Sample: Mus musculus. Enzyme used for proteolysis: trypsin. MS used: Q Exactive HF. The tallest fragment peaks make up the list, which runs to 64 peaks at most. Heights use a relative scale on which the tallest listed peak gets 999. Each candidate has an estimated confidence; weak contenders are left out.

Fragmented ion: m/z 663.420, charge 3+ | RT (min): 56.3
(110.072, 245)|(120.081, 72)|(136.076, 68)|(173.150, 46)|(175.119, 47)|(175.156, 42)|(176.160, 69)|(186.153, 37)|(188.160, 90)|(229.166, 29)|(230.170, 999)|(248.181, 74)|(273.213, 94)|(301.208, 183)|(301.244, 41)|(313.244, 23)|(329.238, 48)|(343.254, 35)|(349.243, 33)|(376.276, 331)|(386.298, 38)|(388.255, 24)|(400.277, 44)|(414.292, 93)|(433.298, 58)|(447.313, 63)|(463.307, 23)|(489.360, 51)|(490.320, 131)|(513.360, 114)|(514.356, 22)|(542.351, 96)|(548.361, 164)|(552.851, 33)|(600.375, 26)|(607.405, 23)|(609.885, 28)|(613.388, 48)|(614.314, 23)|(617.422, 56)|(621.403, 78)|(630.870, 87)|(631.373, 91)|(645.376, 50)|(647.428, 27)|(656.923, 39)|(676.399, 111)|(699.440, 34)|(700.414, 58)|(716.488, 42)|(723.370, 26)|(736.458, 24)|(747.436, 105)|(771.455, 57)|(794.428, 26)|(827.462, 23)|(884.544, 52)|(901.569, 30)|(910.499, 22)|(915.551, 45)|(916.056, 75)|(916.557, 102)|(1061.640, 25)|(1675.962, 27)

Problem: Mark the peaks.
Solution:
376.276 → y1
433.298 → y2
490.320 → y3
676.399 → y4
747.436 → y5
552.851 → y6^2+
301.208 → b1
414.292 → b2
542.351 → b3
613.388 → b4
700.414 → b5
771.455 → b6
884.544 → b7
621.403 → b8^2+
656.923 → b9^2+
273.213 → a1
386.298 → a2
514.356 → a3
230.170 → cleaved tag

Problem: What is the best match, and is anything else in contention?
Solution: {"(+229.16)-ALQASALK(+229.16)AWGGK(+229.16)": "very likely, 90%"}

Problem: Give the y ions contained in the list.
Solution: y1, y2, y3, y4, y5 and y6.

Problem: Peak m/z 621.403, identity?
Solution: For m/z 621.403, the assignment is b8^2+: the first 8 residues (ALQASALK), charge 2+.